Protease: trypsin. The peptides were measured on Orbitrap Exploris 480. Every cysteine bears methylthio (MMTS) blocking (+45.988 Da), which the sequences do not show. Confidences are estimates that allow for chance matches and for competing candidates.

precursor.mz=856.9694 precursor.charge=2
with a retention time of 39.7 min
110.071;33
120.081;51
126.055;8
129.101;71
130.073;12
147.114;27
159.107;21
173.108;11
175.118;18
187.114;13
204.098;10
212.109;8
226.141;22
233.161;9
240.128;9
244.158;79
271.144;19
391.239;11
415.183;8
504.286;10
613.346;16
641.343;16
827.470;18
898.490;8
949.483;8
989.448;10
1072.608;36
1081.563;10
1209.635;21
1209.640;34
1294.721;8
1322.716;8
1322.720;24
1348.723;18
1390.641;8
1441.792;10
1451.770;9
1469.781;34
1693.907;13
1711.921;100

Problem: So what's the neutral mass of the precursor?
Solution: Subtract 1.00728 from the m/z and multiply the result by 2: 1711.924 Da.

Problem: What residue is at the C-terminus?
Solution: It is lysine (K).

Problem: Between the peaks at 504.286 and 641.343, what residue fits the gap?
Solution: The peaks are 137.057 apart, matching histidine (H) with residue mass 137.059.

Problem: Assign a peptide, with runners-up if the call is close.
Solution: LFKDHPETLQLFPK - 99%

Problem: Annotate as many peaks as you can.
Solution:
110.07  Imm-H
120.08  Imm-F
147.11  y1
233.16  a2
391.24  y3
504.29  b4
613.35  a5
641.34  b5
1072.61  y9
1081.56  b9
1209.64  b10
1294.72  a11
1322.72  b11
1441.79  a12
1451.77  b12-H2O
1469.78  b12